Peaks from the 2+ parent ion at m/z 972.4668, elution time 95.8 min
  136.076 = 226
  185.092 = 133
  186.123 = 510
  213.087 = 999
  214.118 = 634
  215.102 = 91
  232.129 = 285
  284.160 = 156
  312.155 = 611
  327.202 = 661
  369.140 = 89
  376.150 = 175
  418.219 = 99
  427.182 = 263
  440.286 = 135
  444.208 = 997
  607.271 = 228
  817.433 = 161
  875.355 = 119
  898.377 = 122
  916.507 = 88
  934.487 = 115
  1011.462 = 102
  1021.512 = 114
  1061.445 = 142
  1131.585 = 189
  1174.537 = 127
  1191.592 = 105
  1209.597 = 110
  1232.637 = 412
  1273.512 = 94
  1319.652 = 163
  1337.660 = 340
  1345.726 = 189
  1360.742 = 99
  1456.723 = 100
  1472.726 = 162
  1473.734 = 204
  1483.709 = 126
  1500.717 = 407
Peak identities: 213.087: PD internal, 444.208: y4, 327.202: b3, 214.118: b2, 312.155: PDV internal, 186.123: a2, 1500.717: b13, 1337.660: b12, 232.129: y2, 427.182: y4-NH3, 607.271: y5, 136.076: imm(Y), 1473.734: a13 M+1, 376.150: YPD internal, 1319.652: b12-H2O, 1472.726: a13, 440.286: b4, 185.092: PD-CO internal, 934.487: b8, 1021.512: b9, 1209.597: b11, 1191.592: b11-H2O, 215.102: y2-NH3
Proposed sequence: NVIIWGNHSSTQYPDVN, probability 99%
Modified residues: none
Chemical formula: C86H126N24O28
Mass error: +0.9 ppm
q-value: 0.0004
Cleavage: one end was not made by the enzyme
Order not shown by the fragments: N1-V2, W5-H8, S10-T11, P14-D15, V16-N17

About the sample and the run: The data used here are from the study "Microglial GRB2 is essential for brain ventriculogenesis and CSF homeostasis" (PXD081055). The sample was sourced from Mus musculus. Conditions of this sample: material: whole brain; genotype: wild type (Grb2 fl/fl control). Digestion of the proteins employed trypsin. Run on Q Exactive Plus, fragmented with HCD.